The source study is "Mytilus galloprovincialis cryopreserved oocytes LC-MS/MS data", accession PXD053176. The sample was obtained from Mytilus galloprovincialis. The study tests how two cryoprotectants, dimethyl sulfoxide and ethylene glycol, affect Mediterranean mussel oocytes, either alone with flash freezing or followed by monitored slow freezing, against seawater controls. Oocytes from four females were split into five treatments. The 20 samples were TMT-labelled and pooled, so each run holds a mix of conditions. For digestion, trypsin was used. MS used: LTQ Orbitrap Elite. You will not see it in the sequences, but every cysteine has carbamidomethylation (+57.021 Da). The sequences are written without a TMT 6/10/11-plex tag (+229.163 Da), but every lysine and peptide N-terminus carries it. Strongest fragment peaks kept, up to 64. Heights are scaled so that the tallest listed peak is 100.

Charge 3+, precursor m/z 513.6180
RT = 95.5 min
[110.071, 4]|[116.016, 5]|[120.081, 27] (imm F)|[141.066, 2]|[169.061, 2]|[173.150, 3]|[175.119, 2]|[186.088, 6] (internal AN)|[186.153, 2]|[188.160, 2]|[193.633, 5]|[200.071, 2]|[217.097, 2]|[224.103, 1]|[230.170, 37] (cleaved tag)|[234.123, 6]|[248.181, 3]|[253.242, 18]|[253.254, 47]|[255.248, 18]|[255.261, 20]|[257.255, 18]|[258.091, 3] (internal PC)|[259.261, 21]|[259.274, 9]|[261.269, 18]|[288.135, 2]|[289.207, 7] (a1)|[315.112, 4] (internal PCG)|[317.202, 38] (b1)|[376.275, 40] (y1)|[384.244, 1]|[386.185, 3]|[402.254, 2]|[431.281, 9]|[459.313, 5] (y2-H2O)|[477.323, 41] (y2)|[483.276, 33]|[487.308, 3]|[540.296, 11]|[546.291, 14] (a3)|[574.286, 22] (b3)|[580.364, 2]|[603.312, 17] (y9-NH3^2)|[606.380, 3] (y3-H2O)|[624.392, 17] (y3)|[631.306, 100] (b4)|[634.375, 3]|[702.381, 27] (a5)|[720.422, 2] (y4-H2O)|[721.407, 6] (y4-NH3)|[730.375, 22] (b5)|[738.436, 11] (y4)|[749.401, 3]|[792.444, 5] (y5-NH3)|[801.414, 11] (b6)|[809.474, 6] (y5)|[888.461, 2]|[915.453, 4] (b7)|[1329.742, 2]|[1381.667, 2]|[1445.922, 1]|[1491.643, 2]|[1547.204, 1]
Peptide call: SPCGVANFTK (confidence 99%)
Precursor error: -0.4 ppm; Intensity explained: 62%; Bonds covered: 8 of 9; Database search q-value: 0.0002; Organism: Mytilus galloprovincialis; Measured neutral mass: 1537.832 Da